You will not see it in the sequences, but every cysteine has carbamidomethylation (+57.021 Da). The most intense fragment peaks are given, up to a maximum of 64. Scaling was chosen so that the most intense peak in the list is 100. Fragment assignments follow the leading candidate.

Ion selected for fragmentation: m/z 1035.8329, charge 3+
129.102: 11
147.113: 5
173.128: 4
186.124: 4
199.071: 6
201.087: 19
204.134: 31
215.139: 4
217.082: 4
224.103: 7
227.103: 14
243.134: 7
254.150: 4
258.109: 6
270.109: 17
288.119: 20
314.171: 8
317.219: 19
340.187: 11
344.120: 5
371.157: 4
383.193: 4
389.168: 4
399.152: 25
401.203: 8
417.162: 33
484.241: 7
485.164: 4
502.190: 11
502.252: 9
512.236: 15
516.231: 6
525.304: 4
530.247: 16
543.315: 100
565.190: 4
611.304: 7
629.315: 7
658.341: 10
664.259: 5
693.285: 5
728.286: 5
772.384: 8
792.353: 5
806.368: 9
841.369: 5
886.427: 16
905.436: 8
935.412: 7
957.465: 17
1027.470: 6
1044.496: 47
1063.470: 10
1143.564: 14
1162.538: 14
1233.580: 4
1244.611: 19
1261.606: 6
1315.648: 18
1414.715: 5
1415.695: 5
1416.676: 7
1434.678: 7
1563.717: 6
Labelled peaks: 543.315 = y(5) | 1044.496 = y(10) | 417.162 = b(4) | 204.134 = y(2) | 399.152 = b(4)-H2O | 288.119 = b(3) | 201.087 = AE internal | 317.219 = y(3) | 1244.611 = y(12) | 1315.648 = y(13) | 957.465 = y(9) | 270.109 = b(3)-H2O | 886.427 = y(8) | 530.247 = b(5) | 512.236 = b(5)-H2O | 227.103 = PE internal | 1143.564 = y(11) | 129.102 = y(1)-H2O | 340.187 = PEI internal | 658.341 = y(6) | 502.252 = a(5) | 772.384 = y(7) | 314.171 = AEI internal | 401.203 = SAEI internal | 1434.678 = b(13) | 629.315 = b(6) | 243.134 = EI internal | 611.304 = b(6)-H2O | 1416.676 = b(13)-H2O | 199.071 = b(2)-H2O | 1563.717 = b(14) | 1027.470 = y(10)-NH3 | 258.109 = EQ internal | 344.120 = NND internal | 1414.715 = y(14) | 147.113 = y(1) | 389.168 = a(4) | 217.082 = b(2) | 525.304 = y(5)-H2O | 186.124 = y(2)-H2O | 215.139 = EI-CO internal
Proposed sequence: ESAEIVGDNYDKIEQVATVSANNDPEIGK (0.99)
PTMs: none | Chemical formula: C131H209N35O52 | Error: -0.6 ppm | Share of listed intensity explained: 81% | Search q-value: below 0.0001 | Measured neutral mass: 3104.477 Da | Residues whose order the peaks leave open: E1-S2, G7-I13, P25-E26

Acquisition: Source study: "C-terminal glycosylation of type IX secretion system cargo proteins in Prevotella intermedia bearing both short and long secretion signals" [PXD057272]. The sample was obtained from Prevotella intermedia ATCC 25611 = DSM 20706. Sample details: strain: ATCC 25611; medium: brain-heart infusion and tryptic soy broth with hemin, vitamin K and cysteine; time: 24 h growth. Protease for the digest: trypsin. MS used: Orbitrap Fusion Lumos.